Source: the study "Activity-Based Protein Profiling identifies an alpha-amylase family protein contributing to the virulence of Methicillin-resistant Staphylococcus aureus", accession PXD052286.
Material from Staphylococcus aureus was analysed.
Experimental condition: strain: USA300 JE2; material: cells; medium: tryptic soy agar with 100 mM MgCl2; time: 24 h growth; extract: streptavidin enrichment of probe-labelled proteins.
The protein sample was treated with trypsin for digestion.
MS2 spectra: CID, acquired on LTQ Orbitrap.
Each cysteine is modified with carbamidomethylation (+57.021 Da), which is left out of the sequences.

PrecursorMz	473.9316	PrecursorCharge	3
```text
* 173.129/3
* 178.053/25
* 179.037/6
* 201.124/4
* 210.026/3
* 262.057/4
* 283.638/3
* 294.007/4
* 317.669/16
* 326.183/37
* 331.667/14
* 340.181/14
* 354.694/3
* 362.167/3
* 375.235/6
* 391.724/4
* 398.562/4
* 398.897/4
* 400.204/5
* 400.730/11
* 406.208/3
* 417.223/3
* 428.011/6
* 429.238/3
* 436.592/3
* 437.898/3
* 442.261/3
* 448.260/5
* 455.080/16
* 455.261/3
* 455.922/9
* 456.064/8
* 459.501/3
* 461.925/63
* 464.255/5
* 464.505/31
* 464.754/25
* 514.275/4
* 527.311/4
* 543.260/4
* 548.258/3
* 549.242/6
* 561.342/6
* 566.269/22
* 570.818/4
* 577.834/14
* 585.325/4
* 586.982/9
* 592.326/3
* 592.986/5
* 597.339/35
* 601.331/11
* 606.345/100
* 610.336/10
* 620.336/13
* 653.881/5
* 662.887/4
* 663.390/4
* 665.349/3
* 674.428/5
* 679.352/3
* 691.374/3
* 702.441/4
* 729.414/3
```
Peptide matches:
1) SLTITNVAGSTLSR (90%)
Molecular formula: C59H106N18O22
Theoretical neutral mass: 1418.7729 Da
Backbone bonds with an ion: 4 of 13
Protein: Glutamine--fructose-6-phosphate aminotransferase [isomerizing] (glmS, P64227)
Taxon: Staphylococcus aureus
Precursor neutral mass: 1418.773 Da
Order not fixed by the main ion series: S1-L2, T3-V7, G9-T11, L12-R14
Ions assigned: 173.129 (a2) | 201.124 (b2) | 375.235 (y3) | 601.331 (y12-H2O(2+)) | 610.336 (y12(2+)) | 620.336 (y6) | 691.374 (y7) | 729.414 (b7)